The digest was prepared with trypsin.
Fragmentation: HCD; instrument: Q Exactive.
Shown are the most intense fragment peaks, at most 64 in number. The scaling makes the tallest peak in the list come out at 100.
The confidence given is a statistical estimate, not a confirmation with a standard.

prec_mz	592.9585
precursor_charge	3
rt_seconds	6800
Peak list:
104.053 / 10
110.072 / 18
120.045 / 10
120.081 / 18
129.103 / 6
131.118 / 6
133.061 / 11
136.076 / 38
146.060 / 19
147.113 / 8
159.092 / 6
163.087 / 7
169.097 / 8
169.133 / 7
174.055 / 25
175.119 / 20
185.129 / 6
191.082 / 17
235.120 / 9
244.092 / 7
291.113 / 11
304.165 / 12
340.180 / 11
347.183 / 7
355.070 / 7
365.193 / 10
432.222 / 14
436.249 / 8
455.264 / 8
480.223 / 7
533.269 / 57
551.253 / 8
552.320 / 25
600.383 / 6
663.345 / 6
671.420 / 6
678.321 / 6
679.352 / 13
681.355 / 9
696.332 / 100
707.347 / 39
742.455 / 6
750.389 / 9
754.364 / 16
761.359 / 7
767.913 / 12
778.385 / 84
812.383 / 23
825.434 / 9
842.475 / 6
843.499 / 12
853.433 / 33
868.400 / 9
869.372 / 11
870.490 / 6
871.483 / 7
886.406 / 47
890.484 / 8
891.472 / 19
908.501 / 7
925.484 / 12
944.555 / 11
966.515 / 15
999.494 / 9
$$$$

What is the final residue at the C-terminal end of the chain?
Arginine (R)

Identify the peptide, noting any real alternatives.
NLHGDGLALW(+3.99)YTQER
Confidence: 0.90

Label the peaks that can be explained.
y1 = 175.119, y2 = 304.165, y3 = 432.222, y4 = 533.269, y5 = 696.332, y6 = 886.406, y7 = 999.494, b3 = 365.193, b7 = 707.347, b8 = 778.385, b9 = 891.472, y6-H2O = 868.400, y6-NH3 = 869.372, b3-H2O = 347.183, b8-NH3 = 761.359, a7 = 679.352, a8 = 750.389, internal LA = 185.129, immonium H = 110.072, immonium Y = 136.076, immonium W = 159.092